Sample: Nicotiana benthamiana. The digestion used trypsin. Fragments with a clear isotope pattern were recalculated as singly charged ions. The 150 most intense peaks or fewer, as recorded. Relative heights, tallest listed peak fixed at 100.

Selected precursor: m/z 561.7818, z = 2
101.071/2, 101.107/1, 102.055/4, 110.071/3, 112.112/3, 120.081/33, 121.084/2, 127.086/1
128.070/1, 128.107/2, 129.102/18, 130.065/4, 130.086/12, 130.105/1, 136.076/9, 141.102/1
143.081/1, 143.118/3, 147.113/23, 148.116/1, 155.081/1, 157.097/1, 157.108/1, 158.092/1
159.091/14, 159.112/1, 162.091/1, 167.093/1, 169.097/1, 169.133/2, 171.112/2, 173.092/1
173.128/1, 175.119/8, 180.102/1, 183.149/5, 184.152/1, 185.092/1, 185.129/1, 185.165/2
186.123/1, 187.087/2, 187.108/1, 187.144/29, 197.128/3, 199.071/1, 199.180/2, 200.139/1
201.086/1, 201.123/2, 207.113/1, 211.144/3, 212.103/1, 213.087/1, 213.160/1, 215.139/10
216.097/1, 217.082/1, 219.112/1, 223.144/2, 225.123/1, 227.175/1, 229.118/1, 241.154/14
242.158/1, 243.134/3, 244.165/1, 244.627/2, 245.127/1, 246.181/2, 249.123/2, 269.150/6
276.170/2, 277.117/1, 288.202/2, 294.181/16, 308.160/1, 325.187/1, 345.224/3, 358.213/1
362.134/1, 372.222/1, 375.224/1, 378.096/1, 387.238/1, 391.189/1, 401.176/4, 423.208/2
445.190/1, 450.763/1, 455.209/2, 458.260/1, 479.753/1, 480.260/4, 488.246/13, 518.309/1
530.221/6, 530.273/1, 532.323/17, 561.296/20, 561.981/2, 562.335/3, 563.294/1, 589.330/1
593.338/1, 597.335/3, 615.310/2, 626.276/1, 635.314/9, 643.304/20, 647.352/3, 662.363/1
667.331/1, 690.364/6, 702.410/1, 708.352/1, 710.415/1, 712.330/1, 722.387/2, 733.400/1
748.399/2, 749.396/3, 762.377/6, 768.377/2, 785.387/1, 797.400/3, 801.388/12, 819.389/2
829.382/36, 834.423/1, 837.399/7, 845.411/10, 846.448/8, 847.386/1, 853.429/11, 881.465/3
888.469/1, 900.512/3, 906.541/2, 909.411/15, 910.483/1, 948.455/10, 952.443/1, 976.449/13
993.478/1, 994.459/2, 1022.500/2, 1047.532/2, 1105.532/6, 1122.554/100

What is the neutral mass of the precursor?
Evaluating 2 × (m/z − 1.00728) gives 1121.549 Da.

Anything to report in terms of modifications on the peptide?
No modification to report.

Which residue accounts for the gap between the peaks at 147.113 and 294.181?
The step is 147.068; phenylalanine (F) has residue mass 147.068 and matches it.

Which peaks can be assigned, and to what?
147.113 y1; 294.181 y2; 480.260 y3; 593.338 y4; 722.387 y5; 401.176 b3; 530.221 b4; 643.304 b5; 829.382 b6; 976.449 b7; 129.102 y1-H2O; 130.086 y1-NH3; 276.170 y2-H2O; 626.276 b5-NH3; 615.310 a5; 801.388 a6; 948.455 a7; 1122.554 precursor; 101.107 Imm-K; 102.055 Imm-E; 120.081 Imm-F; 159.091 Imm-W; 121.084 Imm-F 13C; 130.105 y1-H2O 13C; 148.116 y1 13C

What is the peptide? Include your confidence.
REDELWFK
Estimated confidence: near certain

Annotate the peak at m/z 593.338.
m/z 593.338 corresponds to y4, i.e. the last 4 residues (LWFK), charge 1+.

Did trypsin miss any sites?
Count: 1. Location: after R1.

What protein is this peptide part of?
Uncharacterized protein LOC104217764 (LOC104217764, A0A1U7VE98, Nicotiana sylvestris), residues 231 to 238; it is shared, with other genes numbering 2.